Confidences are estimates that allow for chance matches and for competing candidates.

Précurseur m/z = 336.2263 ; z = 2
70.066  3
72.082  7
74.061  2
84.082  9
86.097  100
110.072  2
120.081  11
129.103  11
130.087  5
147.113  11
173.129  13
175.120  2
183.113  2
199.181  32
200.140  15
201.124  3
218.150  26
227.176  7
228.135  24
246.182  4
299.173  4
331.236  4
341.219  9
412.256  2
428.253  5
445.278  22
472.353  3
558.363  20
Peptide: LLGGAIK (confidence 0.95)
Modifications: none | Chemical formula: C31H58N8O8 | Monoisotopic mass: 670.4378 Da | Share of listed intensity explained: 74% | Bonds covered: 5 of 6 | Precursor neutral mass: 670.438 Da | Termini: one end was not made by the enzyme | Order not fixed by the main ion series: none
Interpreted peaks: 86.097 is immonium L/I, 199.181 is a(2), 228.135 is int LGG, 445.278 is y(5), 558.363 is y(6), 129.103 is y(1)-H2O, 147.113 is y(1), 341.219 is b(4), 84.082 is immonium K-NH3, 227.176 is b(2), 130.087 is y(1)-NH3, 428.253 is y(5)-NH3, 331.236 is y(3), 299.173 is int LGGA, 412.256 is b(5)

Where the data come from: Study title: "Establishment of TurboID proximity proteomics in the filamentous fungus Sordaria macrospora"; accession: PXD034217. Species: Sordaria macrospora. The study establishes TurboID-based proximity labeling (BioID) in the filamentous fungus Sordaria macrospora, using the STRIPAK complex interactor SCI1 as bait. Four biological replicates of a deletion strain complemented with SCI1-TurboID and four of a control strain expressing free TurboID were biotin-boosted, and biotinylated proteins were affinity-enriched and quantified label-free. Sample conditions: material: mycelium; medium: Sordaria Westergaard's medium with 50 nM biotin and 40 mg/L arginine; time: 4 days growth; treatment: biotin boost 10 µM, 30 min; extract: biotin affinity purification (Strep-Tactin). Protease: trypsin. Which instrument? Q Exactive HF. Fragment m/z values are singly charged equivalents where a charge could be assigned, and as recorded otherwise.